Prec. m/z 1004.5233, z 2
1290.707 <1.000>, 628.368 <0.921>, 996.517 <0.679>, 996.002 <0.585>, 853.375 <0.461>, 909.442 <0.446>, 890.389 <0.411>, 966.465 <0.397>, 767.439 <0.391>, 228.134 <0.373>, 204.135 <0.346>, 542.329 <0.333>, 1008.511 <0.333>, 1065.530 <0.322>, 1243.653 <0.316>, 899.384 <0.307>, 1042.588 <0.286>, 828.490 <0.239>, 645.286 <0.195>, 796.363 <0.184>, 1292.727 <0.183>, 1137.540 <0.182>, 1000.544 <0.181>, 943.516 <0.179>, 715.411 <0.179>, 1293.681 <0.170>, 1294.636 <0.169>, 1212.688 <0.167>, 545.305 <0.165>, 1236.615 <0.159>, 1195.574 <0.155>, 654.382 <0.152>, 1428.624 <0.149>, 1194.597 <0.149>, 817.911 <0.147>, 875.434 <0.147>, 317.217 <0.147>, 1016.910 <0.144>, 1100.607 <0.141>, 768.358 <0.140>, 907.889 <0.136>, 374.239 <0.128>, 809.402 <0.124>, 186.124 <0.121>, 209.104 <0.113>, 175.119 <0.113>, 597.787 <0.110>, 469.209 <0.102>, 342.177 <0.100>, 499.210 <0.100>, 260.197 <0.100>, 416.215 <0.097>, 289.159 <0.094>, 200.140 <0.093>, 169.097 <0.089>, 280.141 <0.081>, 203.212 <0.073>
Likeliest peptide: (cam)-TKENDAHLVEVNLNNIK (55%); else TK(cam)ENDAHLVEVNLNNIK (10%); else TKE(cam)NDAHLVEVNLNNIK (5%); else other (30%)
Observed mass: 2007.032 Da
What each peak is, taking the likeliest candidate:
1290.707 <1.000> <unknown>, 628.368 <0.921> <unknown>, 996.517 <0.679> <unknown>, 996.002 <0.585> <precursor-NH3++>, 853.375 <0.461> <b(7)>, 909.442 <0.446> <unknown>, 890.389 <0.411> <unknown>, 966.465 <0.397> <b(8)>, 767.439 <0.391> <unknown>, 228.134 <0.373> <unknown>, 204.135 <0.346> <unknown>, 542.329 <0.333> <unknown>, 1008.511 <0.333> <unknown>, 1065.530 <0.322> <b(9)>, 1243.653 <0.316> <unknown>, 899.384 <0.307> <unknown>, 1042.588 <0.286> <y(9)>, 828.490 <0.239> <unknown>, 645.286 <0.195> <b(5)>, 796.363 <0.184> <unknown>, 1292.727 <0.183> <y(11)>, 1137.540 <0.182> <unknown>, 1000.544 <0.181> <unknown>, 943.516 <0.179> <y(8)>, 715.411 <0.179> <y(6)>, 1293.681 <0.170> <unknown>, 1294.636 <0.169> <unknown>, 1212.688 <0.167> <unknown>, 545.305 <0.165> <unknown>, 1236.615 <0.159> <unknown>, 1195.574 <0.155> <unknown>, 654.382 <0.152> <unknown>, 1428.624 <0.149> <unknown>, 1194.597 <0.149> <unknown>, 817.911 <0.147> <b(14)++>, 875.434 <0.147> <unknown>, 317.217 <0.147> <unknown>, 1016.910 <0.144> <unknown>, 1100.607 <0.141> <unknown>, 768.358 <0.140> <unknown>, 907.889 <0.136> <unknown>, 374.239 <0.128> <y(3)>, 809.402 <0.124> <b(14)-NH3++>, 186.124 <0.121> <unknown>, 209.104 <0.113> <unknown>, 175.119 <0.113> <unknown>, 597.787 <0.110> <b(10)++>, 469.209 <0.102> <unknown>, 342.177 <0.100> <internal NLN>, 499.210 <0.100> <unknown>, 260.197 <0.100> <y(2)>, 416.215 <0.097> <b(3)>, 289.159 <0.094> <unknown>, 200.140 <0.093> <unknown>, 169.097 <0.089> <unknown>, 280.141 <0.081> <unknown>, 203.212 <0.073> <unknown>

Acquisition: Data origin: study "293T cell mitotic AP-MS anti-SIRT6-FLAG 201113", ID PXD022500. Derived from Homo sapiens. Experimental condition: strain: HEK293T; material: cells; treatment: paclitaxel (mitotic arrest); time: mitosis; medium: DMEM with 10% fetal bovine serum; extract: anti-FLAG immunoprecipitation, in-gel digest. The peptides result from digestion with trypsin. Spectra from Q Exactive HF, fragmentation method HCD.